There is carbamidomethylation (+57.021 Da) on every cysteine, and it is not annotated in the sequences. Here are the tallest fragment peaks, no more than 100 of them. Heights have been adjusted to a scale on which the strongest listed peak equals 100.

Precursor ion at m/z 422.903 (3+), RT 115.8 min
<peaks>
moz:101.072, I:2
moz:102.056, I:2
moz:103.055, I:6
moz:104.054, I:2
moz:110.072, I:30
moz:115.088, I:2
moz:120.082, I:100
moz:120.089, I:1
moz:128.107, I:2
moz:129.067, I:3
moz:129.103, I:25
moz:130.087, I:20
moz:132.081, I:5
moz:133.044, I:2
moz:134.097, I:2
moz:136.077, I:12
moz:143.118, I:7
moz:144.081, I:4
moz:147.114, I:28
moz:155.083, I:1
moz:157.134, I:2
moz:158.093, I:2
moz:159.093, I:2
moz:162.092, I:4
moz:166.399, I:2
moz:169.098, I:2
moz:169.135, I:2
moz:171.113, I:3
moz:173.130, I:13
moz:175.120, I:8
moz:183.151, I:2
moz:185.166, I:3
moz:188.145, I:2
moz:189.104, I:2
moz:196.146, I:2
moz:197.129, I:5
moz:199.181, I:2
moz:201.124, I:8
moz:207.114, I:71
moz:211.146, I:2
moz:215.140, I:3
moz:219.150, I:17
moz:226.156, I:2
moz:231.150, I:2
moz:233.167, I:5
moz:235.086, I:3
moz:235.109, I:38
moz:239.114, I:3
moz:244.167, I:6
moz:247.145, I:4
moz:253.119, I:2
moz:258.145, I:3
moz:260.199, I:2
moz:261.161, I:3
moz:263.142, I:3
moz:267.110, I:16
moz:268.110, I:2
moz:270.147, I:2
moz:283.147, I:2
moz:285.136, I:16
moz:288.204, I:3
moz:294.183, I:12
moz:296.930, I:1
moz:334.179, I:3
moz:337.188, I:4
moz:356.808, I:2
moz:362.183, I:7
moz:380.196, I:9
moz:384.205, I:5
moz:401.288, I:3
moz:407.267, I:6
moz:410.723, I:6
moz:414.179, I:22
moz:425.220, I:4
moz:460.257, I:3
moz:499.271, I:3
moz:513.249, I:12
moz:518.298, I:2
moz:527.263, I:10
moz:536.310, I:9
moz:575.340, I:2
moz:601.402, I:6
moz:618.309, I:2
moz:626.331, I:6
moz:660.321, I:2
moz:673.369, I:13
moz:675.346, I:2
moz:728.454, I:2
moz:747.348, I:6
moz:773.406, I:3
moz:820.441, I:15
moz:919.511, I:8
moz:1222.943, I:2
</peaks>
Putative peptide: ISFVFHEIFK - 99%
Elemental formula: C64H91N13O14 | Calculated monoisotopic mass: 1265.6808 Da | Bond coverage: 8 of 9 | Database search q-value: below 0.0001 | Organism: Candida albicans | Measured neutral mass: 1265.687 Da
Fragment assignments: 102.056 imm. E, 110.072 imm. H, 120.082 imm. F, 129.103 y1-H2O, 130.087 y1-NH3, 147.114 y1, 173.130 a2, 201.124 b2, 294.183 y2, 334.179 SFV internal, 337.188 y5(2+), 362.183 HEI-H2O internal, 380.196 HEI internal, 384.205 VFH internal, 407.267 y3, 410.723 y6(2+), 414.179 FHE internal, 460.257 y7(2+), 513.249 VFHE internal, 518.298 y4-H2O, 527.263 FHEI internal, 536.310 y4, 673.369 y5, 820.441 y6, 919.511 y7

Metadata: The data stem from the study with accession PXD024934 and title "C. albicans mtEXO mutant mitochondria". Species sampled: Candida albicans. Conditions of this sample: material: isolated mitochondria; extract: FASP trypsin digest. Protein digestion was performed with trypsin. The peptide ions were fragmented by HCD; the mass spectrometer was LTQ Orbitrap Elite.